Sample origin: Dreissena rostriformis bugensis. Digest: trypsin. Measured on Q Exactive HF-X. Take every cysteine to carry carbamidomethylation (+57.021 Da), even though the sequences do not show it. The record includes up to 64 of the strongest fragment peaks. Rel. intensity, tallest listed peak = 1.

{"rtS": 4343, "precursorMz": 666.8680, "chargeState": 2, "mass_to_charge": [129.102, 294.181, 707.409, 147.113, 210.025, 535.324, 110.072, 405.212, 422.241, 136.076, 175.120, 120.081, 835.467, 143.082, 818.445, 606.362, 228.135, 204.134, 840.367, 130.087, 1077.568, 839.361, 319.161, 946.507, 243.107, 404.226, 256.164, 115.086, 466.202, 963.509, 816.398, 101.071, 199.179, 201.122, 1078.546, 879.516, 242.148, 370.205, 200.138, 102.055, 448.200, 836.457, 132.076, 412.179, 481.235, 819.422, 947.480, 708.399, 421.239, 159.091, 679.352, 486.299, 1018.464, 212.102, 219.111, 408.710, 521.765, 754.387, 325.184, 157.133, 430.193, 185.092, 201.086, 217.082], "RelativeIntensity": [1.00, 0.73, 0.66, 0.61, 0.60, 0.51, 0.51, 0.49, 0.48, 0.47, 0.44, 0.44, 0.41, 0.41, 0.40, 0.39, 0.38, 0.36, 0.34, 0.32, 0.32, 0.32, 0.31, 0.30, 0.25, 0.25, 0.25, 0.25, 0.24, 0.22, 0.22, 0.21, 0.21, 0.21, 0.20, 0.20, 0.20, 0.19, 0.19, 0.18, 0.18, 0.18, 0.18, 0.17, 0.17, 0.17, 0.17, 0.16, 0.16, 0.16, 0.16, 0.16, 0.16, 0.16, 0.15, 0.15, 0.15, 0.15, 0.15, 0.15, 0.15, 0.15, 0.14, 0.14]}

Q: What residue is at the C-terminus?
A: K = lysine.

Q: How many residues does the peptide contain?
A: The peptide is 12 residues long.

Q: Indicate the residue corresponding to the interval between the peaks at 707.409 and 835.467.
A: The difference is 128.058, which corresponds to glutamine (Q), residue mass 128.059.

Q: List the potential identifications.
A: AALNQQTAIQFK (99%)

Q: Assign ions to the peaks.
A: 147.11 is y1 | 294.18 is y2 | 422.24 is y3 | 535.32 is y4 | 606.36 is y5 | 707.41 is y6 | 835.47 is y7 | 1077.57 is y9 | 143.08 is b2 | 256.16 is b3 | 370.21 is b4 | 129.10 is y1-H2O | 130.09 is y1-NH3 | 405.21 is y3-NH3 | 818.45 is y7-NH3 | 946.51 is y8-NH3 | 481.24 is b5-NH3 | 115.09 is a2 | 200.14 is internal-LN-CO | 228.14 is internal-LN | 242.15 is internal-IQ | 243.11 is internal-NQ | 101.07 is imm Q | 120.08 is imm F

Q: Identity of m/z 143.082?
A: What appears at m/z 143.082 is b2, namely the first 2 residues (AA), charge 1+.

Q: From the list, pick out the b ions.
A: b2, b3 and b4.

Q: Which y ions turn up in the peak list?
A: y1, y2, y3, y4, y5, y6, y7 and y9.

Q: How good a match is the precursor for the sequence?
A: m/z (calc) = 666.8672; error = +1.3 ppm.